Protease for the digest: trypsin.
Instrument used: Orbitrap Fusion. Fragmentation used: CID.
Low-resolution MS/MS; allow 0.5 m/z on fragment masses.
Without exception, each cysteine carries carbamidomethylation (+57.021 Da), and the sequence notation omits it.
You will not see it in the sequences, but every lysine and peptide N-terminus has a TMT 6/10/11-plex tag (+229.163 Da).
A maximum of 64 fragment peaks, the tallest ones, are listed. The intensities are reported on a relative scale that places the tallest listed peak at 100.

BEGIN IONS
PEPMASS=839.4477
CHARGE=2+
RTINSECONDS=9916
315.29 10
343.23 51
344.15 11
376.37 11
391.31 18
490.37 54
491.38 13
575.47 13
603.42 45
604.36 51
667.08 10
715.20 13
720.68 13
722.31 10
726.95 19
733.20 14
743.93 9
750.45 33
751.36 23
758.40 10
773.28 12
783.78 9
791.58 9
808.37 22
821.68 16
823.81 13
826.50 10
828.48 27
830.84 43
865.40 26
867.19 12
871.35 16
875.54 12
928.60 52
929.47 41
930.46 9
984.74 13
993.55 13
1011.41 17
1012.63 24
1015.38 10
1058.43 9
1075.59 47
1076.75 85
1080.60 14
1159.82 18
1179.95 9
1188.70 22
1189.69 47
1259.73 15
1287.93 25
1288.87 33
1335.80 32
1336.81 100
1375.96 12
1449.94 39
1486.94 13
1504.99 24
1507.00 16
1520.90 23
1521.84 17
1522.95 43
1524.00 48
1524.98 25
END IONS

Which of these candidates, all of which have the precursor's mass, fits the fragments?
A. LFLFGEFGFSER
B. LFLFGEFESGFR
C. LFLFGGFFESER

Answer: C
b and y ions with a match: 11 for A, 9 for B and 13 for C.

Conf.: 0.99
Annotation: 490.37 b2, 928.60 y8, 343.23 b1, 1075.59 y9, 603.42 b3, 830.84 precursor-H2O^2+, 750.45 b4, 1335.80 y11, 1287.93 b9, 1188.70 y10, 391.31 y3, 871.35 y7, 993.55 b7-H2O, 491.38 b2 isotope, 575.47 a3, 315.29 a1, 1058.43 y9-NH3